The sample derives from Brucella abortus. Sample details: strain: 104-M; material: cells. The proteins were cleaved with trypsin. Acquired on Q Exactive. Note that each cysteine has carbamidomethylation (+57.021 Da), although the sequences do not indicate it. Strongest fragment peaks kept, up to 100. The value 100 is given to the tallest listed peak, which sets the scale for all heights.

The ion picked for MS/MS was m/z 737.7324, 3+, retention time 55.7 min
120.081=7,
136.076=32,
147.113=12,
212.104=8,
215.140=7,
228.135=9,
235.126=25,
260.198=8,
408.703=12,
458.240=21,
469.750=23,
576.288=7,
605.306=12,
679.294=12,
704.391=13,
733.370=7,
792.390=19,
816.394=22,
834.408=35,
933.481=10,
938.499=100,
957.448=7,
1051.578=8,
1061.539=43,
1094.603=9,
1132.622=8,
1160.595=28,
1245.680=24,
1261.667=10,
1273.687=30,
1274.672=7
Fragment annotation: y8 = 938.499, b10 = 1061.539, b8 = 834.408, Y immonium = 136.076, b12 = 1273.687, b11 = 1160.595, y8++ = 469.750, b8-H2O = 816.394, b9-H2O++ = 458.240, y6 = 704.391, y1 = 147.113, b5 = 605.306, b8-H2O++ = 408.703, b9 = 933.481, y11-NH3 = 1261.667, internal VQ = 228.135, y10-H2O = 1132.622, y2 = 260.198, y9 = 1051.578, b7 = 733.370
Ranked matches:
1) RGDYLGATVQVIPHVTDEIK (high)
Elemental formula: C98H159N27O31
Mass error: +2.6 ppm
Cleavages seen: 10 of 19
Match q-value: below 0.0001
From protein: CTP synthase (pyrG, Q57D05)
Protein positions: 104-123
Measured neutral mass: 2210.175 Da